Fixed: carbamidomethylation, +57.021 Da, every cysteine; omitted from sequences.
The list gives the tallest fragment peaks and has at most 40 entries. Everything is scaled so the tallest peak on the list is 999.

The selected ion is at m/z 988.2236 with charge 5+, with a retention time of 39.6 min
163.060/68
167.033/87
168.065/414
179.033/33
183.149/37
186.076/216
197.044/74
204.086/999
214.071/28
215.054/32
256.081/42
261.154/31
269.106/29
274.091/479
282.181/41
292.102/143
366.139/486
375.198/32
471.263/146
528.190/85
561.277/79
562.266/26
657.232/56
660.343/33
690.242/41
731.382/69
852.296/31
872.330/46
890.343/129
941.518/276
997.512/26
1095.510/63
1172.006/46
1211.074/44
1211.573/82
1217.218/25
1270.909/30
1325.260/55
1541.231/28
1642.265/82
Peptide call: MHYDQSQPPYYNVTAMNVPIAVWNGGK plus an N-glycan near 1857 Da; its composition is open, 0.90
Measured neutral mass: 4936.082 Da
Identified fragments: 261.154: y(3) | 375.198: y(4) | 561.277: y(5) | 660.343: y(6) | 731.382: y(7) | 941.518: y(9) | 471.263: y(9)++ | 269.106: b(2) | 890.343: b(7) | 872.330: b(7)-H2O | 168.065: HexNAc-2H2O | 186.076: HexNAc-H2O | 204.086: HexNAc | 274.091: NeuAc-H2O | 292.102: NeuAc | 366.139: HexHexNAc | 528.190: Hex2HexNAc | 657.232: HexHexNAcNeuAc | 1270.909: Y4+++ | 1642.265: Y1++ | 282.181: internal PIA

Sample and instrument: Proteins were proteolysed with trypsin. Tandem mass spectra were obtained by HCD.